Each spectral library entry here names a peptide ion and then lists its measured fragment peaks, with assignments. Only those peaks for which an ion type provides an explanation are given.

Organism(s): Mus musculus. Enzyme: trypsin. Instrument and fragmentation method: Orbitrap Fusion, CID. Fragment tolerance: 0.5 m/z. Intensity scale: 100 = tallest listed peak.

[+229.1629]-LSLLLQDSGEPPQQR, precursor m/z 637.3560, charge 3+
313.45	95	y5^2+
507.20	14	y9^2+ or b7^2+
528.31	16	y4
529.47	6	y4 isotope
543.49	5	b3
550.54	35	b8^2+
570.12	28	b9-H2O^2+
578.94	8	b9^2+
625.37	100	y5
626.42	30	y5 isotope
627.68	16	y11^2+
643.47	15	b10^2+
656.55	17	b4
754.27	8	y6
769.69	23	b5
811.36	7	y7
897.58	14	b6
898.52	14	y8
899.64	5	y8 isotope
1012.50	5	b7
1013.40	5	y9
1285.52	24	b10
1286.55	21	b10 isotope
Estimated confidence: confident

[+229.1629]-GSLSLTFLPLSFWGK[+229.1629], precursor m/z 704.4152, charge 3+
376.50	18	y1
433.43	61	y2
434.44	10	y2 isotope
459.30	10	a3 or b7-H2O^2+
468.44	8	b7^2+
525.18	29	b8^2+
532.36	21	y7^2+
573.48	5	b9^2+
619.46	57	y3
620.51	13	y3 isotope
630.05	20	b10^2+
664.66	16	b11-H2O^2+
673.55	27	b11^2+
738.25	100	b12-H2O^2+
747.09	11	b12^2+
766.53	16	y4
767.60	5	y4 isotope
840.36	57	b13^2+
853.47	5	y5
854.50	3	y5 isotope
868.45	17	b14^2+
935.51	11	b7
936.56	4	b7 isotope
1048.49	24	b8
1049.49	15	b8 isotope
1063.52	15	y7
1064.58	7	y7 isotope
Estimated confidence: confident